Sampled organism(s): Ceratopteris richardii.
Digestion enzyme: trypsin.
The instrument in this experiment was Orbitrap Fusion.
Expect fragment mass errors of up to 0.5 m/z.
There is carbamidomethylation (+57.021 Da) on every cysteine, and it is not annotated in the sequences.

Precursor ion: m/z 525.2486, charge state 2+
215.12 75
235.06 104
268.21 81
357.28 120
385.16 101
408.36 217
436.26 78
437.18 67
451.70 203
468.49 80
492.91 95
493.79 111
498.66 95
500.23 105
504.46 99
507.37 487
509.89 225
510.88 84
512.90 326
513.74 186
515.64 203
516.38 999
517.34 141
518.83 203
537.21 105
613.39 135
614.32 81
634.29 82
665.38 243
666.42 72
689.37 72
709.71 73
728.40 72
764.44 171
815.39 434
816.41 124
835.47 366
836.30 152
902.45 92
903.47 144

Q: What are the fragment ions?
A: 516.38 precursor-H2O^2, 815.39 y7, 408.36 y7^2, 451.70 y8^2, 903.47 b8, 613.39 y5, 816.41 y7 13C, 500.23 y4, 235.06 b2, 902.45 y8, 728.40 y6, 437.18 b4

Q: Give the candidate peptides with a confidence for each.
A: FSSDLESHK [confident, 99%]

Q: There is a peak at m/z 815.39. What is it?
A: The peak at m/z 815.39 comes from y7, that is, the last 7 residues (SDLESHK), charge 1+.

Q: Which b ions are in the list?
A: b2, b4 and b8.

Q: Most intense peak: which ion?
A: The ion observed at m/z 516.38 is precursor-H2O^2. It represents the whole peptide after loss of water.

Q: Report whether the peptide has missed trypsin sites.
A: There are none.